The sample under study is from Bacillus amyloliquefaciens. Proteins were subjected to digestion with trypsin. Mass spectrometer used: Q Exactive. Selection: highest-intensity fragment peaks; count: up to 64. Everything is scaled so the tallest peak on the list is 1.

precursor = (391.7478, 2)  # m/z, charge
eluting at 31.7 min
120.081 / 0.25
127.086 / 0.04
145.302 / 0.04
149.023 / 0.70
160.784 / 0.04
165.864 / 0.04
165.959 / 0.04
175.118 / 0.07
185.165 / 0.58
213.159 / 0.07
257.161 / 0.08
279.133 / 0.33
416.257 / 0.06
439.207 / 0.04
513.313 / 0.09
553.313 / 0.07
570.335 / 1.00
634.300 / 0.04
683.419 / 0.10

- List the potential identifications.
  VIGPGLAR
Estimated confidence: confident
Other possibilities: none

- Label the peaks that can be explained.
  570.335 y6
185.165 a2
683.419 y7
513.313 y5
257.161 y5(2+)
213.159 b2
175.118 y1
553.313 y6-NH3
416.257 y4

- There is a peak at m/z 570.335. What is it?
  m/z 570.335 is due to y6, that is, the last 6 residues (GPGLAR), charge 1+.

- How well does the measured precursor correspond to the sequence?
  m/z (calc) = 391.7478; error = 0.0 ppm.

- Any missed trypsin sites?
  No missed cleavages.

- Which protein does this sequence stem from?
  Ribose 5-phosphate isomerase B (rpiB, A0A9Q3LG22), residues 111 to 118 (shared; other genes: 1).